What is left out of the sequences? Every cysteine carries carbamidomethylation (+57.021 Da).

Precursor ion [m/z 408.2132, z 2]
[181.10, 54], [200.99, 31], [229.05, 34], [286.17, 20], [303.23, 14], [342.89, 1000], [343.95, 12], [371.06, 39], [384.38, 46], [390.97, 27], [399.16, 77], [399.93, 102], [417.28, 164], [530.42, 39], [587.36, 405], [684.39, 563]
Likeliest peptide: MPGINQR
Match confidence: 0.99
Mods: none
Monoisotopic mass: 814.4120 Da
Precursor mass error: -0.1 ppm
Matched intensity: 85%
Backbone bonds with an ion: 5 of 6
Source protein: Uncharacterized protein (NPIL_96511, A0A8X6PXK8)
Residues: 66-72
Order taken from the database: Q6-R7
Annotation:
- b2, 229.05
- y2, 303.23
- y6^2, 342.89
- y3, 417.28
- y4, 530.42
- y5, 587.36
- y6, 684.39

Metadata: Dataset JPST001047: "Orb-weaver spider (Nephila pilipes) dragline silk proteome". The sample material stems from Nephila pilipes. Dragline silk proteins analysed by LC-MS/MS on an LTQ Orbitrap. Conditions of this sample: material: dragline silk. The digest was prepared with trypsin. The mass spectrometer used for acquisition was LTQ Orbitrap. Low-resolution MS/MS; allow 0.5 m/z on fragment masses.